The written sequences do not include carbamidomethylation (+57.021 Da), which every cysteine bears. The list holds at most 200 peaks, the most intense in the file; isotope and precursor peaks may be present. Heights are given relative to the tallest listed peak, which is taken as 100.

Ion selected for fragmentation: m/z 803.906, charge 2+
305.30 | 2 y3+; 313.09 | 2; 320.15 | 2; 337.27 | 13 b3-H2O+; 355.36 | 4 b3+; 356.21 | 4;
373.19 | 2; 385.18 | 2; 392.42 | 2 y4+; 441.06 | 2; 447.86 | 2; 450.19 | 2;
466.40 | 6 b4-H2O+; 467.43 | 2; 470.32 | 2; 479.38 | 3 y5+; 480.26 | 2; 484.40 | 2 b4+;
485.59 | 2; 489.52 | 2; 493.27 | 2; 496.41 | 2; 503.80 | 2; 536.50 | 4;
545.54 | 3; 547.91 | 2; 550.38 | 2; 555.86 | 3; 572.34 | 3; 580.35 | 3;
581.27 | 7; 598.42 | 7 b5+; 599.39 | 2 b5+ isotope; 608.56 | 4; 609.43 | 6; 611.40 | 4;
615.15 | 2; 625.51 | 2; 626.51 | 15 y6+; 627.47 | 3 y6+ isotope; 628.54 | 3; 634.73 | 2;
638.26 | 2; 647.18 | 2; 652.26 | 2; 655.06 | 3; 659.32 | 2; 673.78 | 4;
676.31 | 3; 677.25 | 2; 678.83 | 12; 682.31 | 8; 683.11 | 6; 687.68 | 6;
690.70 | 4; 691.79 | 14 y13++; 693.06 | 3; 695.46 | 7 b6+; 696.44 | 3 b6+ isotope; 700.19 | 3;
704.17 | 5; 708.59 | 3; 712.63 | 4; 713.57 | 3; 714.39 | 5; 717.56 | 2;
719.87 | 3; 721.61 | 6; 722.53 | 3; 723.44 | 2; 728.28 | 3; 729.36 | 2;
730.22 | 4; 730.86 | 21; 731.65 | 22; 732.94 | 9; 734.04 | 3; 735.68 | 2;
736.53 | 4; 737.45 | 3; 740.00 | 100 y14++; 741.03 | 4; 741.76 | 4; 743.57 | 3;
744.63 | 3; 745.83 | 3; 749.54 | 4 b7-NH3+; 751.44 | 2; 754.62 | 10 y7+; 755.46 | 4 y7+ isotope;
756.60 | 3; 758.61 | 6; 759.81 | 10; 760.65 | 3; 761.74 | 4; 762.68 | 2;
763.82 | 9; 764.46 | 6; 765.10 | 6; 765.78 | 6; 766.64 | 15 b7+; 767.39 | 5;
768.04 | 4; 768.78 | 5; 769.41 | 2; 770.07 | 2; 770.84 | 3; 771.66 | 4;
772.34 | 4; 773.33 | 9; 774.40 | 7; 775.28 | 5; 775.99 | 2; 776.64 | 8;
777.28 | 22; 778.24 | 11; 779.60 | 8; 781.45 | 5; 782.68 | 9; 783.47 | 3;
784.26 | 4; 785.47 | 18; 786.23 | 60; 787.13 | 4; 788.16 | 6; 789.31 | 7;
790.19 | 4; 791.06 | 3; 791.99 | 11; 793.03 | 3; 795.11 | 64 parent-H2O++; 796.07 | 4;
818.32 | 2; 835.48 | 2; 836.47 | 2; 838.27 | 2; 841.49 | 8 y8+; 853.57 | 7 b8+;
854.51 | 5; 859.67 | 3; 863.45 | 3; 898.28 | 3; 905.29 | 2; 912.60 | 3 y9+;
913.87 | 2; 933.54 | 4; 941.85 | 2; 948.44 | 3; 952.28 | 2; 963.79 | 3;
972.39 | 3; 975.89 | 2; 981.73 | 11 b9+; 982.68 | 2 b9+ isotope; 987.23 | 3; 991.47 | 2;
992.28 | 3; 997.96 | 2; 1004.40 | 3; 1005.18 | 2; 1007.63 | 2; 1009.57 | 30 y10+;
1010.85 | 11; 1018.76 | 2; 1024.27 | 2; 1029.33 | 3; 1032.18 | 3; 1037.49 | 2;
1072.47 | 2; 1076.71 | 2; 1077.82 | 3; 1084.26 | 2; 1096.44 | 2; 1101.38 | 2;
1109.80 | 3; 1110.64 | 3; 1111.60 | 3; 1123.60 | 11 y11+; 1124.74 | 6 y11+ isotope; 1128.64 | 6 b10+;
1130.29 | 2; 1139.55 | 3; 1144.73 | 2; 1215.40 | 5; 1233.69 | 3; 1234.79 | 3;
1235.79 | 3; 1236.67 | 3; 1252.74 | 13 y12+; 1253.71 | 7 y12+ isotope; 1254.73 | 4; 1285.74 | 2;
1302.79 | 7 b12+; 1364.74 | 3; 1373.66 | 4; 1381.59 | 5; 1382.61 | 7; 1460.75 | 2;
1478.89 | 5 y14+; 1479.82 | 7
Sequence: KPEENPASKFSSASK
Posterior probability: 0.99
Explained intensity: 35%; Cleavages seen: 12 of 14; From protein: Eukaryotic translation initiation factor 4B (Eif4b, Q8BGD9); Protein's organism: Mus musculus

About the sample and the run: Sample organism: Mus musculus. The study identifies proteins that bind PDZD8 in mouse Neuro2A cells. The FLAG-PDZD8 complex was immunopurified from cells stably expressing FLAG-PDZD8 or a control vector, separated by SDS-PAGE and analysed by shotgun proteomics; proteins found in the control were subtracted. Sample conditions: strain: Neuro2A; material: cells; extract: anti-FLAG immunoprecipitate, SDS-PAGE separated. Protease used: trypsin. The experiment used LTQ Orbitrap as its mass spectrometer. Fragment m/z values are accurate only to about 0.5.